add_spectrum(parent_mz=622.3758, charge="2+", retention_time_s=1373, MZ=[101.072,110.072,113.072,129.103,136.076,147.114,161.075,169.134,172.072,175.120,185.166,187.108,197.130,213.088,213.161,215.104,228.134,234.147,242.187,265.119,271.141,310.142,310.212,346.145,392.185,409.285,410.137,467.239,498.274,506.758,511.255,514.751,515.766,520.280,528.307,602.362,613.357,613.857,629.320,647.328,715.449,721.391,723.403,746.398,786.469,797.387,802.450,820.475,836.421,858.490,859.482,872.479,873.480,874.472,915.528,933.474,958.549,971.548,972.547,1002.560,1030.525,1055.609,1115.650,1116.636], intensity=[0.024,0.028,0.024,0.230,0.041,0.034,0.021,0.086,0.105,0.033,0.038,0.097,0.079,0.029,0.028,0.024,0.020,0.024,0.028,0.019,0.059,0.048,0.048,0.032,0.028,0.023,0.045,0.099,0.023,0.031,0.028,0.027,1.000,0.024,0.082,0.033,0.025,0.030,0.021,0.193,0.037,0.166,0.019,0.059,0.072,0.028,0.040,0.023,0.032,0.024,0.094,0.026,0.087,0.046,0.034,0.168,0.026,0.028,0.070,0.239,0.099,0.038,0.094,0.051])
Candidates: {"KLSEALNVTLR": 0.90}
Modified residues: none | Monoisotopic mass: 1242.7296 Da | Explained intensity: 12% | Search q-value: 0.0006 | From protein: Predicted transcription factor, homolog of eukaryotic MBF1 (SAMN02745219_02118, A0A1M6HVD3) | Position in protein: 116-126 | Observed mass: 1242.737 Da | Residues the ladder does not order: E4-A5, N7-L10
Peak labels:
1002.560 → y9
1115.650 → y10
715.449 → y6
915.528 → y8
602.362 → y5
175.120 → y1
613.857 → prec-NH3++
242.187 → b2
Further peaks fit a co-eluting peptide: DVPPDPIYNSK, charge 2, m/z 622.81; its peaks: y1 147.114, b2 215.104, y2 234.147, y4 511.255, y6 721.391, y7 836.421, y8 933.474, y9 1030.525

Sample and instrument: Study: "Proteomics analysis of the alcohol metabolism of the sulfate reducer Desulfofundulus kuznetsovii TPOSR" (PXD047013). The sample was sourced from Desulfofundulus sp. TPOSR. The sample: strain: TPOSR (DSM 110707); genome: GCF_011393055.1; material: cells; treatment: lactate (20 mM) as electron donor; time: mid-exponential phase. Proteolytic enzyme: trypsin. Note that the data were acquired on Orbitrap Exploris 480 with HCD fragmentation.